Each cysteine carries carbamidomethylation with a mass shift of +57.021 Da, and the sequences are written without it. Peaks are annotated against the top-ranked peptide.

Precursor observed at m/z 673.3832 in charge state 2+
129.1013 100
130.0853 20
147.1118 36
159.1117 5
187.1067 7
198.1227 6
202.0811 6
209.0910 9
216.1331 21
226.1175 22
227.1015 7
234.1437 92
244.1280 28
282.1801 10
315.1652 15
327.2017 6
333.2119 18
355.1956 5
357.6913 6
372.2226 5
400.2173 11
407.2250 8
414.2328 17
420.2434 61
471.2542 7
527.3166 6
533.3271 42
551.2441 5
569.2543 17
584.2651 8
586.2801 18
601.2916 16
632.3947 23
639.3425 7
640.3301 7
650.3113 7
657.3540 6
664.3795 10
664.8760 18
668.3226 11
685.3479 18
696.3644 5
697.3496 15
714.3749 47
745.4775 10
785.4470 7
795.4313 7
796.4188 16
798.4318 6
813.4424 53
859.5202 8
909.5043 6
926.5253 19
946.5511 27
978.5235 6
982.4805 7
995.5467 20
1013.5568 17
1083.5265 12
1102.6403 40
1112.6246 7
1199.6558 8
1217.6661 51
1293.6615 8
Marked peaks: 147.1118 (y1 +K), 234.1437 (y2 +S), 333.2119 (y3 +V), 420.2434 (y4 +S), 533.3271 (y5 +I), 632.3947 (y6 +V), 745.4775 (y7 +L), 859.5202 (y8 +N), 946.5511 (y9 +S), 1102.6403 (y11 +GV), 1217.6661 (y12 +N[+0.9840]), 244.1280 (b2 +KN[+0.9840]), 400.2173 (b4 +GV), 601.2916 (b6 +SN), 714.3749 (b7 +L), 357.6913 (b7(2+)), 813.4424 (b8 +V), 407.2250 (b8(2+)), 926.5253 (b9 +I), 1013.5568 (b10 +S), 1112.6246 (b11 +V), 1199.6558 (b12 +S), 129.1013 (y1-H2O), 130.0853 (y1-NH3), 226.1175 (b2-H2O), 227.1015 (b2-NH3), 584.2651 (b6-NH3), 696.3644 (b7-H2O), 697.3496 (b7-NH3), 795.4313 (b8-H2O), 796.4188 (b8-NH3), 909.5043 (b9-NH3), 995.5467 (b10-H2O), 216.1331 (a2), 372.2226 (a4), 785.4470 (a8), 664.3795 (parent-H2O(2+)), 664.8760 (parent-NH3(2+)), 159.1117 (internal VS-CO), 187.1067 (internal VS), 202.0811 (internal SN), 315.1652 (internal SNL), 327.2017 (internal NLV), 414.2328 (internal VSNL)
Leading candidate: KN[+0.9840]GVSNLVISVSK (confidence 99%)
Theoretical neutral mass: 1344.7613 Da
Error: -7.0 ppm
Matched intensity: 84%
Bond coverage: 11 of 12
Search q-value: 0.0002
From protein: Ribosome-binding factor A (rbfA, A5FL10)
Position in protein: 27-39
Order taken from the database: G3-V4

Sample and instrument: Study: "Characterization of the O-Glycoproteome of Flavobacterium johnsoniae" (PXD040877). The sample material stems from Flavobacterium johnsoniae UW101. The proteins were cleaved with trypsin. Instrument = Orbitrap Fusion Lumos.